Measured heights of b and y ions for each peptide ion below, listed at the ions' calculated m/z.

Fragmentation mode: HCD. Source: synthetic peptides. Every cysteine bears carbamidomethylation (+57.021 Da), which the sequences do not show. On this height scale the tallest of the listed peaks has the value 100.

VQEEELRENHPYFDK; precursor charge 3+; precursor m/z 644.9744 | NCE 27
147.113 Th, 11 "y1";
228.134 Th, 22 "b2";
262.140 Th, 3 "y2";
335.166 Th, 3 "y5^2";
357.177 Th, 3 "b3";
409.208 Th, 4 "y3";
572.271 Th, 1 "y4";
603.289 Th, 4 "y9^2";
632.799 Th, 4 "b10^2";
659.831 Th, 6 "y10^2";
669.324 Th, 18 "y5";
724.352 Th, 5 "y11^2";
728.346 Th, 1 "b6";
762.857 Th, 2 "b12^2";
788.873 Th, 23 "y12^2";
806.383 Th, 1 "y6";
836.392 Th, 3 "b13^2";
853.394 Th, 100 "y13^2";
893.905 Th, 8 "b14^2";
917.424 Th, 26 "y14^2";
1013.490 Th, 1 "b8";
1127.533 Th, 2 "b9";
1264.592 Th, 2 "b10"

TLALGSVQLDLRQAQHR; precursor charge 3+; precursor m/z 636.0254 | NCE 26
175.119 Th, 2 "y1";
215.139 Th, 35 "b2";
286.176 Th, 31 "b3";
312.178 Th, 1 "y2";
398.220 Th, 1 "y6^2";
399.260 Th, 4 "b4";
440.236 Th, 1 "y3";
454.762 Th, 7 "y7^2";
456.282 Th, 1 "b5";
511.274 Th, 1 "y4";
512.276 Th, 1 "y8^2";
543.314 Th, 1 "b6";
568.818 Th, 1 "y9^2";
632.847 Th, 5 "y10^2";
639.332 Th, 1 "y5";
642.382 Th, 1 "b7";
682.381 Th, 6 "y11^2";
725.897 Th, 12 "y12^2";
754.408 Th, 81 "y13^2";
810.950 Th, 41 "y14^2";
846.469 Th, 100 "y15^2";
903.011 Th, 1 "y16^2";
908.517 Th, 1 "y7";
998.552 Th, 1 "b10";
1023.544 Th, 1 "y8"

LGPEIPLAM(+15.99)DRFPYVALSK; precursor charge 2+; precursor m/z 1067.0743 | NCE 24
147.113 Th, 6 "y1";
234.145 Th, 33 "y2";
268.166 Th, 5 "b3";
347.229 Th, 26 "y3";
397.208 Th, 63 "b4";
418.266 Th, 55 "y4";
510.292 Th, 86 "b5";
517.334 Th, 14 "y5";
607.345 Th, 6 "b6";
720.429 Th, 10 "b7";
777.451 Th, 22 "y7";
791.466 Th, 4 "b8";
808.911 Th, 10 "b14^2";
812.432 Th, 86 "y14^2";
858.445 Th, 15 "b15^2";
868.974 Th, 41 "y15^2";
893.963 Th, 35 "b16^2";
924.519 Th, 6 "y8";
938.502 Th, 5 "b9";
950.505 Th, 46 "b17^2";
982.021 Th, 50 "y17^2";
994.021 Th, 30 "b18^2";
1010.532 Th, 21 "y18^2";
1053.529 Th, 22 "b10";
1080.620 Th, 29 "y9";
1195.647 Th, 6 "y10";
1342.682 Th, 7 "y11";
1356.698 Th, 13 "b12";
1616.814 Th, 6 "b14";
1623.856 Th, 100 "y14";
1715.883 Th, 14 "b15";
1786.920 Th, 7 "b16";
1900.004 Th, 7 "b17"

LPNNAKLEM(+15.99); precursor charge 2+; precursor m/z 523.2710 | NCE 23
166.053 Th, 8 "y1";
211.144 Th, 5 "b2";
295.096 Th, 2 "y2";
325.187 Th, 1 "b3";
408.180 Th, 1 "y3";
418.203 Th, 4 "y7^2";
439.230 Th, 2 "b4";
440.748 Th, 2 "b8^2";
466.729 Th, 100 "y8^2";
510.267 Th, 1 "b5";
536.275 Th, 2 "y4";
607.312 Th, 3 "y5";
638.362 Th, 1 "b6";
721.355 Th, 3 "y6";
751.446 Th, 1 "b7";
835.398 Th, 8 "y7";
880.489 Th, 4 "b8";
932.451 Th, 3 "y8"